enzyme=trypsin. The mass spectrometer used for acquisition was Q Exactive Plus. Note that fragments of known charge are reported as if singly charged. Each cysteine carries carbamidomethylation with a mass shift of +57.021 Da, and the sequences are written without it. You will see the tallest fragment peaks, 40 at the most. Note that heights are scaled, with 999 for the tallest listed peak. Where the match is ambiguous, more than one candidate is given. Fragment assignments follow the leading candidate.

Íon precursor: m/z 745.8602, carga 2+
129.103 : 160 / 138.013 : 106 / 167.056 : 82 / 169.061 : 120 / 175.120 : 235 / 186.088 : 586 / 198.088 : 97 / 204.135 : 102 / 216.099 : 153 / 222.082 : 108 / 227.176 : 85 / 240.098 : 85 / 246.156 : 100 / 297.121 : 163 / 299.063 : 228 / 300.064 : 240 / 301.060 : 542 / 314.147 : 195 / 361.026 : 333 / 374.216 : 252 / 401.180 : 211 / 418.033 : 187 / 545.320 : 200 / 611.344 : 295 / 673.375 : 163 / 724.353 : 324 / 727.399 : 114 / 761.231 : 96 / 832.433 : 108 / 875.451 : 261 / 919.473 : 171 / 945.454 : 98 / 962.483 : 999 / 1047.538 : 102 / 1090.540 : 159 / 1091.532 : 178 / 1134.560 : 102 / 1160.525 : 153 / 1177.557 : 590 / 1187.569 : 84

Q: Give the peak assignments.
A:
| m/z | ion |
|---|---|
| 175.120 | y1 |
| 246.156 | y2 |
| 374.216 | y3 |
| 545.320 | y4 |
| 673.375 | y5 |
| 875.451 | y7 |
| 962.483 | y8 |
| 1090.540 | y9 |
| 1177.557 | y10 |
| 186.088 | b2 |
| 314.147 | b3 |
| 401.180 | b4 |
| 727.399 | y6-17 |
| 945.454 | y8-17 |
| 169.061 | b2-17 |
| 297.121 | b3-17 |
| 198.088 | int QS-18 |
| 216.099 | int QS |

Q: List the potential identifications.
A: GQQSQSMAQK[+43.0058]QAR 90%

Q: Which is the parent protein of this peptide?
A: ATP-binding protein Uup (uup, A0A7H8UID7), residues 528 to 540.

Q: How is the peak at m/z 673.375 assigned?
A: Peak at m/z 673.375, assigned y5: the last 5 residues (QKQAR), charge 1+.

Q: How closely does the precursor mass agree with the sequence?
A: The mass error is +0.2 ppm, as the calculated m/z is 745.8601.

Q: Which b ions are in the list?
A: b2, b3 and b4.